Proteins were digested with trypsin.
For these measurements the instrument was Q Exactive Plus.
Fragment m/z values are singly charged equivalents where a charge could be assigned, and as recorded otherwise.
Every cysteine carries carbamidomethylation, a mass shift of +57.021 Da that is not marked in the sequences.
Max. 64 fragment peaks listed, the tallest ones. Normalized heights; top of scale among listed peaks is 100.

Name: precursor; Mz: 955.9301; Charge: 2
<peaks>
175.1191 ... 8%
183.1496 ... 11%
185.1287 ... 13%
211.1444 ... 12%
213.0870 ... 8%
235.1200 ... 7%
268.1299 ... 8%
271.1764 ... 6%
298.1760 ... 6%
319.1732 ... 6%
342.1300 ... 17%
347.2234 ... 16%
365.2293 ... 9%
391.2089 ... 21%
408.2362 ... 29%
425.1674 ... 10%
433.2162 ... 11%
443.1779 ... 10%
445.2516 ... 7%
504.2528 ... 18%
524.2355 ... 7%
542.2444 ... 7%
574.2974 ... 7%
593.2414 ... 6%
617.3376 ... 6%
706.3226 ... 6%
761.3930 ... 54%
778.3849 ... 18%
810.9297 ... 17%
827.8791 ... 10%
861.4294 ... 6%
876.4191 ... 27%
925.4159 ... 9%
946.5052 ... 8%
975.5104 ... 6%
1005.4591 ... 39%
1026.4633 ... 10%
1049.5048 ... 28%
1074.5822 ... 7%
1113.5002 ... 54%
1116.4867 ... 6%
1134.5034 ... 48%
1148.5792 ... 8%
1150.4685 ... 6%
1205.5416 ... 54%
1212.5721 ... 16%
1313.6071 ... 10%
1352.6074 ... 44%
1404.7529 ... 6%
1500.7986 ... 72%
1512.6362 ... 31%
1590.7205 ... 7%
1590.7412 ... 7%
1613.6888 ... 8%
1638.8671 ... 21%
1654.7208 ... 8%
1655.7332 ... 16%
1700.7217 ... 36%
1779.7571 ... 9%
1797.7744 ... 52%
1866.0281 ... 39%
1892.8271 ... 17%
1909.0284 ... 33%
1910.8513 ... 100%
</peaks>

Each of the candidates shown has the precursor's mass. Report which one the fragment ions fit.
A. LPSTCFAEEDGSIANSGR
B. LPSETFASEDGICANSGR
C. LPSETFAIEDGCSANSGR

Pick A, LPSTCFAEEDGSIANSGR. Matched b and y ion counts: 19 for A, 10 for B and 9 for C.

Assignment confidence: almost certain, 99%
What each peak is: {"175.1191": "y1 +R", "319.1732": "y3 +SG", "433.2162": "y4 +N", "504.2528": "y5 +A", "617.3376": "y6 +I", "761.3930": "y8 +GS", "876.4191": "y9 +D", "1005.4591": "y10 +E", "1134.5034": "y11 +E", "1205.5416": "y12 +A", "1352.6074": "y13 +F", "1512.6362": "y14 +C", "1613.6888": "y15 +T", "1700.7217": "y16 +S", "1797.7744": "y17 +P", "211.1444": "b2 +LP", "298.1760": "b3 +S", "706.3226": "b6 +TCF", "1150.4685": "b10", "1116.4867": "y11-H2O", "1779.7571": "y17-H2O", "183.1496": "a2", "1910.8513": "precursor", "185.1287": "internal-IA", "593.2414": "internal-PSTCF"}